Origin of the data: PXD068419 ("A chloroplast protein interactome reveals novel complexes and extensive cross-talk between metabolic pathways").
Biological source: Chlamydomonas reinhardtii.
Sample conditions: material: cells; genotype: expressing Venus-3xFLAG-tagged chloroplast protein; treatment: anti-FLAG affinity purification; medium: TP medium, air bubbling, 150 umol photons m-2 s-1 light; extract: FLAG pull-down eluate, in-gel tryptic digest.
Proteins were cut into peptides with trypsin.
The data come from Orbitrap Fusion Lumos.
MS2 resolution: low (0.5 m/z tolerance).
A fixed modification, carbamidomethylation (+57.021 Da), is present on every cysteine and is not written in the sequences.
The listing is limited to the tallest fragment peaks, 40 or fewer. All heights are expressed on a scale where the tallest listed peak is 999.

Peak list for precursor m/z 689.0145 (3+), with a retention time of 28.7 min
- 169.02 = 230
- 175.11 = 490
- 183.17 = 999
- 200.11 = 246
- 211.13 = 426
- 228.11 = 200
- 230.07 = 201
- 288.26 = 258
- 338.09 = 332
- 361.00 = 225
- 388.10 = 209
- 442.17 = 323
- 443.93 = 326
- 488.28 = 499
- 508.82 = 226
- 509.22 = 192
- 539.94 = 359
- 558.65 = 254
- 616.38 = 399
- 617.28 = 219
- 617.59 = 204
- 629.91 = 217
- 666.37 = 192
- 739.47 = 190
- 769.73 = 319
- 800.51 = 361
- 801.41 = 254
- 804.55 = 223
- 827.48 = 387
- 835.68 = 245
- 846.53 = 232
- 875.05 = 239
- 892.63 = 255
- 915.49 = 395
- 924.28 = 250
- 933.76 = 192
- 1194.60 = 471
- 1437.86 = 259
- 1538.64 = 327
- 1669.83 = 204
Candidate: GKPIMTDEDYDALKAELR - 99%
PTMs: none | Bonds covered: 10 of 17 | Source protein: Uncharacterized protein (CHLRE_07g340200v5, A8ITK6) | Location: 137-154 | Protein's organism: Chlamydomonas reinhardtii | Precursor neutral mass: 2064.022 Da | Stretches of unproven order: G1-I4, D7-D9, A12-L13, A15-E16
Annotated peaks:
169.02 → b2-NH3
175.11 → y1
288.26 → y2
488.28 → y4
509.22 → b5-H2O
539.94 → y9++
616.38 → y5
769.73 → y13++
800.51 → y7
835.68 → y14++
915.49 → y8
1437.86 → y12
1538.64 → y13
1669.83 → y14